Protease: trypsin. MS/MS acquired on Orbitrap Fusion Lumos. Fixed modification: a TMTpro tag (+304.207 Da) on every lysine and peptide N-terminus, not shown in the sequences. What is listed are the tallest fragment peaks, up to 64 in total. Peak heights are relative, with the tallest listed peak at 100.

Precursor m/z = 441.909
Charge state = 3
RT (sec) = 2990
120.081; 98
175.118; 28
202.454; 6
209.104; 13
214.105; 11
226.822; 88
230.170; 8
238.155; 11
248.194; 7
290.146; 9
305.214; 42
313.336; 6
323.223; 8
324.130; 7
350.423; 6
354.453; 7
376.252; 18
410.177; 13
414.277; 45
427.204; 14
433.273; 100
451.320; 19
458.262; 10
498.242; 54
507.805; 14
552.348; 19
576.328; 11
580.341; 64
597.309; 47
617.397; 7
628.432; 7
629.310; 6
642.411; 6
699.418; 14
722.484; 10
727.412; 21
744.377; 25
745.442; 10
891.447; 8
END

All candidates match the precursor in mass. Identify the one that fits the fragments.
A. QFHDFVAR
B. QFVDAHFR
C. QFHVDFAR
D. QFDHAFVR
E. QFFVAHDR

Candidate E: QFFVAHDR.

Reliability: 0.99
Fragment matches: 175.118 [y1], 290.146 [y2], 427.204 [y3], 214.105 [y3²⁺], 498.242 [y4], 597.309 [y5], 744.377 [y6], 891.447 [y7], 433.273 [b1], 580.341 [b2], 727.412 [b3], 410.177 [y3-NH3], 552.348 [a2], 699.418 [a3], 209.104 [AH internal], 324.130 [AHD internal], 120.081 [imm F], 305.214 [tag ion]